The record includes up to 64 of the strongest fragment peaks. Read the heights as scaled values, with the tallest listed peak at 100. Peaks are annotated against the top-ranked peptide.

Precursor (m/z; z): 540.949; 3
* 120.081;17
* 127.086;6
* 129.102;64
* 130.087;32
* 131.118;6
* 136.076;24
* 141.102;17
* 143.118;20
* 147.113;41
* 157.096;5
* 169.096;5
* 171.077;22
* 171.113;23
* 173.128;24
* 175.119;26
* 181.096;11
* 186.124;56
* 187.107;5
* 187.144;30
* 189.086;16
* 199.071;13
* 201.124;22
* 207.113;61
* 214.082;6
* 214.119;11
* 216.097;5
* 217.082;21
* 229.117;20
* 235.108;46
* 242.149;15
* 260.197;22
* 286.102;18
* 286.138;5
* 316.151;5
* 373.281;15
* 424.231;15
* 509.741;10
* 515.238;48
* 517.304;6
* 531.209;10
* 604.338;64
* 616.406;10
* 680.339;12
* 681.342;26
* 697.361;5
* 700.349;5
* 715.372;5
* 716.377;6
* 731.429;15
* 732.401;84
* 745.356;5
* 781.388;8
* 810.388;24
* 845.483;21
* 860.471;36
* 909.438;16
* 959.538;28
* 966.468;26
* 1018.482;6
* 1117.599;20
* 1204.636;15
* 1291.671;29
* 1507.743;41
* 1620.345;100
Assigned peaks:
- y_1-H2O, 129.102
- y_1-NH3, 130.087
- y_1, 147.113
- y_3^2, 187.144
- a_2, 201.124
- b_2, 229.117
- y_2, 260.197
- y_3, 373.281
- y_5, 616.406
- y_6, 731.429
- y_7, 860.471
- y_8, 959.538
- y_10, 1117.599
- y_11, 1204.636
- y_12, 1291.671
- y_14, 1507.743
Peptide call: IN[Deamidated]TSSGTVEDKDILK
Posterior probability: 98%
Mods: deamidation on N2
Formula: C68H117N17O28
Calculated monoisotopic mass: 1619.8254 Da
Matched intensity: 31%
Backbone bonds with an ion: 12 of 14
Source protein: DUF6699 domain-containing protein (BJF96_g31, A0A2J8EHD7)
Organism: Verticillium dahliae

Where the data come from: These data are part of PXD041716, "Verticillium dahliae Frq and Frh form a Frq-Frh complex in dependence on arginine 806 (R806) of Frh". The sample under study is from Verticillium dahliae JR2. Experimental condition: strain: JR2; material: mycelium; medium: simulated xylem medium; time: 2 days; extract: GFP pull-down eluate. The proteins underwent trypsin digestion. The mass spectrometer used for acquisition was Q Exactive HF. These are deconvoluted peaks, so an ion of higher charge, the precursor included, can appear at its 1+ m/z.